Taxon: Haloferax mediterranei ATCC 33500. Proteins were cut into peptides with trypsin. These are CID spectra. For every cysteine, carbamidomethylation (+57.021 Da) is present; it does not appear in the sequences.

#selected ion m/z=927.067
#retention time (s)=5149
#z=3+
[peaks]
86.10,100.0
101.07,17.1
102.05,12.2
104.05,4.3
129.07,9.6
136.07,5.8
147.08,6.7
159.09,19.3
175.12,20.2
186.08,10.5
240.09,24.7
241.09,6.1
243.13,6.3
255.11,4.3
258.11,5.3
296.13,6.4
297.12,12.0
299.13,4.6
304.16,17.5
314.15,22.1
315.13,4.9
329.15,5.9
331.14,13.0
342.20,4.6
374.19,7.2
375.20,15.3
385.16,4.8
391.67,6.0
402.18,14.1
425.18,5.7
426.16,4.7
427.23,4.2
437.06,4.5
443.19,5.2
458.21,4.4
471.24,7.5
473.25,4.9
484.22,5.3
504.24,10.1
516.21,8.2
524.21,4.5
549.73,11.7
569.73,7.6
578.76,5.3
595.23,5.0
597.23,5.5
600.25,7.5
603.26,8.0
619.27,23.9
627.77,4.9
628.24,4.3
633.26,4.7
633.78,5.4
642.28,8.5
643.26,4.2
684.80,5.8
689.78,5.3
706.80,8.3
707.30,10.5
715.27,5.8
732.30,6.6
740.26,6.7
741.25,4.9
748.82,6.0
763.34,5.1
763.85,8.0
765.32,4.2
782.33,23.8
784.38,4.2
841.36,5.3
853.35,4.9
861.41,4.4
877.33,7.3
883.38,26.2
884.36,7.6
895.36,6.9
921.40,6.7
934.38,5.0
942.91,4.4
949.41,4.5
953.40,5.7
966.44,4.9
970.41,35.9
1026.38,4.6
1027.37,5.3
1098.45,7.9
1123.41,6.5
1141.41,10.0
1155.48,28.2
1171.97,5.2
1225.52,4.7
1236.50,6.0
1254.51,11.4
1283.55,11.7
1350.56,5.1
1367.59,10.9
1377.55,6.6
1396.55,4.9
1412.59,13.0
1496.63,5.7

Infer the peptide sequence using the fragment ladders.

Precursor: m/z 927.067; charge: 3+; neutral mass: 2778.179 Da.

y series, C-terminal end first, starting from the mass of water plus a proton (19.018):
y1 175.12: +156.10 = R
y2 304.16: +129.04 = E
y3 375.20: +71.04 = A
y4 504.24: +129.04 = E
y5 619.27: +115.03 = D
y6 782.33: +163.06 = Y
y7 883.38: +101.05 = T
y8 970.41: +87.03 = S
y9 1098.45: +128.04 = Q
y10 1155.48: +57.03 = G
y11 1283.55: +128.07 = Q
y12 1412.59: +129.04 = E
Between the last y ion and the whole peptide (MH+): 1366.60 = residues not identified by this step

b ladder, read from the N-terminal end, beginning with a proton (1.007):
b? 331.14: +330.13 = residues not identified by this step
b? 402.18: +71.04 = A
b? 516.21: +114.03 = N
b? 603.26: +87.05 = S
b? 732.30: +129.04 = E
b? 895.36: +163.06 = Y
b? 1026.38: +131.02 = M
b? 1141.41: +115.03 = D
b? 1254.51: +113.10 = L/I
b? 1367.59: +113.08 = L/I
b? 1496.63: +129.04 = E

These singly charged ions give only part of the sequence: [330.13 Da]ANSEYMDLLEQGQSTYDEAER. Leu and Ile weigh the same, so both are written L.

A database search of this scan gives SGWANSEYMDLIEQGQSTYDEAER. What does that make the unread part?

SGW weighs 330.133, for the gap of 330.13.
Calculated mass 2778.172 Da; observed 2778.179 Da.

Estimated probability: 99%
Peak annotations: immonium L/I (86.10); immonium E (102.05); immonium M (104.05); immonium W (159.09); y1 (175.12); internal-EQ (258.11); y2 (304.16); internal-QGQ (314.15); b3 (331.14); y3 (375.20); y6²⁺ (391.67); b4 (402.18); internal-EQGQ (443.19); y4 (504.24); b5 (516.21); y9²⁺ (549.73); y10-NH3²⁺ (569.73); b6 (603.26); y5 (619.27); y11-H2O²⁺ (633.26); y11-NH3²⁺ (633.78); y11²⁺ (642.28); y12²⁺ (706.80); b7-NH3 (715.27); b7 (732.30); y13²⁺ (763.34); y6 (782.33); b8-H2O (877.33); y7 (883.38); b8 (895.36); parent-NH3³⁺ (921.40); y16²⁺ (942.91); y8-NH3 (953.40); y8 (970.41); b9 (1026.38); y9 (1098.45); b10-H2O (1123.41); b10 (1141.41); y10 (1155.48); b11-H2O (1236.50); b11 (1254.51); y11 (1283.55); b12-NH3 (1350.56); b12 (1367.59); y12 (1412.59); b13 (1496.63)